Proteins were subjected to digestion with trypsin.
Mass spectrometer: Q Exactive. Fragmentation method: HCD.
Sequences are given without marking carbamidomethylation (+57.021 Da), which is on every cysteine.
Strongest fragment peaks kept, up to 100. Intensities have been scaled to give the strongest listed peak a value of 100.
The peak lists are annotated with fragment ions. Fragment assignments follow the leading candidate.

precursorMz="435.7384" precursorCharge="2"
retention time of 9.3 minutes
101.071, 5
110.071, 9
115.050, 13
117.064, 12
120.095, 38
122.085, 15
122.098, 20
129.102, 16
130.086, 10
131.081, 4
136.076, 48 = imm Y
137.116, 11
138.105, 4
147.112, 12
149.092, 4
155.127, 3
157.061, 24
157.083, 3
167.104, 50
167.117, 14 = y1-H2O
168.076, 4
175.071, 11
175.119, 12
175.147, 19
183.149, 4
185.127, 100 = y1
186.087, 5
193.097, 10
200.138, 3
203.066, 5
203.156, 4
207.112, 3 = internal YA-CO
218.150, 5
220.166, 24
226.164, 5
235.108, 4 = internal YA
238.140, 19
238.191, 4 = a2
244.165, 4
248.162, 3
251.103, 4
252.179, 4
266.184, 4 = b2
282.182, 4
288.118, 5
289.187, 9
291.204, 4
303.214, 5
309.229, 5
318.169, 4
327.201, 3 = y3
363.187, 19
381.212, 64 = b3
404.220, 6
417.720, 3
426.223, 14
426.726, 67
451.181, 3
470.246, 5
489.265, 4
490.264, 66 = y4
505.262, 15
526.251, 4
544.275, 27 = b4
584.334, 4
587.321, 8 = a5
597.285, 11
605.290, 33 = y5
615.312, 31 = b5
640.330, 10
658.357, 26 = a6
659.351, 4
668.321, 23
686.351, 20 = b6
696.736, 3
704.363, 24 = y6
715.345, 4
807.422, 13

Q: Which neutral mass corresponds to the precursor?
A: 869.462 Da, calculated as (m/z − 1.00728) × 2.

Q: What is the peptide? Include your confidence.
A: R(+10)VDYAAR(+10)
Probability: 99%